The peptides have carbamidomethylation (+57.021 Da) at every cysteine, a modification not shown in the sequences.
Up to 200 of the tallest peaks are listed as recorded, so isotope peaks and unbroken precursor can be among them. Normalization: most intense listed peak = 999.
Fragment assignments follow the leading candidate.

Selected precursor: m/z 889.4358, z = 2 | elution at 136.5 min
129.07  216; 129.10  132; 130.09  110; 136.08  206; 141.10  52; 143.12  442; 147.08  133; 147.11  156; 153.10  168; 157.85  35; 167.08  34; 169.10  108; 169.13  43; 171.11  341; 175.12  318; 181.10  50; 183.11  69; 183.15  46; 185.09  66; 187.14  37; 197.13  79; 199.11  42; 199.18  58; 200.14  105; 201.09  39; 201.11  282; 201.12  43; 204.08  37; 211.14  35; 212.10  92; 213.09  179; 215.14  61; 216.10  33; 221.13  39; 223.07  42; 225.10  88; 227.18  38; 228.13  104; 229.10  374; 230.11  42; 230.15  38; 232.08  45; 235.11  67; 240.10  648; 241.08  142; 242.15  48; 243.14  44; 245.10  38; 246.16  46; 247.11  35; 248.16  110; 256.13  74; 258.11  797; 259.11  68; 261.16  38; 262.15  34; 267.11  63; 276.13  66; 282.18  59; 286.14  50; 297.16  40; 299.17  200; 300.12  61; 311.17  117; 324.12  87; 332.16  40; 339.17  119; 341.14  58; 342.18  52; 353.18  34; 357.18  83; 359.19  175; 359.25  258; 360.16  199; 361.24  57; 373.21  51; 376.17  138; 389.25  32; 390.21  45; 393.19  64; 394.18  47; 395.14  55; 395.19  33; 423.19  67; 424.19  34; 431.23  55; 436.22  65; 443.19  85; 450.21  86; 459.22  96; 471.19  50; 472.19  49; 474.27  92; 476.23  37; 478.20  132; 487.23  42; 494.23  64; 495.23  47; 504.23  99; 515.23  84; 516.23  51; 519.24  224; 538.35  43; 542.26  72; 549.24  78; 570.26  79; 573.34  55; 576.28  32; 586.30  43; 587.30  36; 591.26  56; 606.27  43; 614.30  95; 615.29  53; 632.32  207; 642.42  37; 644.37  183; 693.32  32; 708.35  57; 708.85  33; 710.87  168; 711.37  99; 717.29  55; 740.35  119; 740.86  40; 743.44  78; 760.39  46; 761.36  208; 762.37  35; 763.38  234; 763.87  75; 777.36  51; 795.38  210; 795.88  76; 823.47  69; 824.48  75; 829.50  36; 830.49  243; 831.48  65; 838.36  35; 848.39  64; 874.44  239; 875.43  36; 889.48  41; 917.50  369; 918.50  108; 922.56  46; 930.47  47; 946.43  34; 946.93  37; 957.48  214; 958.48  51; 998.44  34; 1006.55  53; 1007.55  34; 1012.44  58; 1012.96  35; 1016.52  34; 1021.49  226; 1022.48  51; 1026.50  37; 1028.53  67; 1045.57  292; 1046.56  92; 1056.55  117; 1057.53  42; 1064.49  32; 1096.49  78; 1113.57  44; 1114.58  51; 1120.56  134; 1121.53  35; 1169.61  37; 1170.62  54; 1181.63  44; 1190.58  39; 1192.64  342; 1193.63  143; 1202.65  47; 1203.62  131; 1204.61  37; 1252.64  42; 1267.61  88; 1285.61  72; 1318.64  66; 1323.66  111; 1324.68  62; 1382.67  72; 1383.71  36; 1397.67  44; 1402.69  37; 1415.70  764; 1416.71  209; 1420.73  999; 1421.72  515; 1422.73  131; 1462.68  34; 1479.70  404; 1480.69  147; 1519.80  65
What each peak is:
1415.70  y12-CH4SO
143.12  a2
1479.70  y12
171.11  b2
175.12  y1
874.44  y7
1021.49  y8
519.24  y4
957.48  y8-CH4SO
795.38  y13-H2O(2+)
761.36  y6
632.32  y5
299.17  b3
360.16  internal-PDF
153.10  b2-H2O
1480.69  y12 13C
1120.56  y9
1203.62  y10-CH4SO
740.35  y12(2+)
1056.55  y9-CH4SO
459.22  internal-PDFV
1267.61  y10
795.88  y13-H2O(2+) 13C
1382.67  y11
494.23  b5-NH3
341.14  internal-QPD
708.35  y12-CH4SO(2+)
342.18  y3-NH3
958.48  y8-CH4SO 13C
394.18  internal-FVM(ox)
1462.68  y12-NH3
262.15  y2
708.85  y12-CH4SO(2+) 13C
Potential peptides:
1) AVQPDFVM(ox)LELCPSR: high, 99%
PTMs: oxidation on M8; Theoretical neutral mass: 1776.8539 Da; Mass error: +1.8 ppm; Cleavages seen: 12 of 14; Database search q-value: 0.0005; Protein: TraB domain-containing protein (CELE_F38A5.2, H2KZA2); Taxon: Caenorhabditis elegans; Neutral mass: 1776.857 Da
Likely interfering peptide: EQVPMFQSSVAVDLAR (2+), giving y2 246.16, b2 258.11, b3 357.18, y4 474.27, y5 573.34, y6 644.37, y7 743.44, y9 917.50, y10 1045.57, y11 1192.64, y13 1420.73, y14 1519.80

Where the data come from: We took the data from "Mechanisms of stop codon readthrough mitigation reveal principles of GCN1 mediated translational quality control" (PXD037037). The study's record names Caenorhabditis elegans and Homo sapiens. Digested with trypsin. Spectra from Q Exactive HF, fragmentation method HCD.